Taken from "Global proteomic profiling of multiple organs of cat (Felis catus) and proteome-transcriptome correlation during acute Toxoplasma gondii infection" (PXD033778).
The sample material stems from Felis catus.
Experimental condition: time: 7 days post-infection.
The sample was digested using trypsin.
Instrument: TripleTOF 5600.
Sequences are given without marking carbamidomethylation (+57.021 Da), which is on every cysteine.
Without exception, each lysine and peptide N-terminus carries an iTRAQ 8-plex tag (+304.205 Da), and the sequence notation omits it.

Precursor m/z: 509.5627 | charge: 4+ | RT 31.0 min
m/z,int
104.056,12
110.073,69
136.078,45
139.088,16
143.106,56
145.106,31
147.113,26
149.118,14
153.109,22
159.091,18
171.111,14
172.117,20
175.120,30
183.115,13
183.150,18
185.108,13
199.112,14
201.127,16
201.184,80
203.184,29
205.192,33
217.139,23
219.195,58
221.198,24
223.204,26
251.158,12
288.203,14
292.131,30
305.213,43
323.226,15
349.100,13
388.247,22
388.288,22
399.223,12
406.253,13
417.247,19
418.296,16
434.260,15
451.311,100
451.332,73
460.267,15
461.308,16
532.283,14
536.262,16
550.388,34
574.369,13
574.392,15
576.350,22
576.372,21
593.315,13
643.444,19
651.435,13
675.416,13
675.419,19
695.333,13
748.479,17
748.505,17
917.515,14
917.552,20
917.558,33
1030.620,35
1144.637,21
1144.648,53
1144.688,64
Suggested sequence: RVDLELNIVEVK, good
PTMs: only the fixed ones
Chemical formula: C77[13C]14H159N23[15N]2O26
Taxon: Felis catus
Neutral mass: 2034.222 Da
Order not shown by the fragments: V2-D3, L4-E5, I8-E10
Interpreted peaks: y1 451.31; b7 1144.65; tag ion 305.21; b6 1030.62; y2 550.39; b5 917.55; b1 461.31; b3 675.42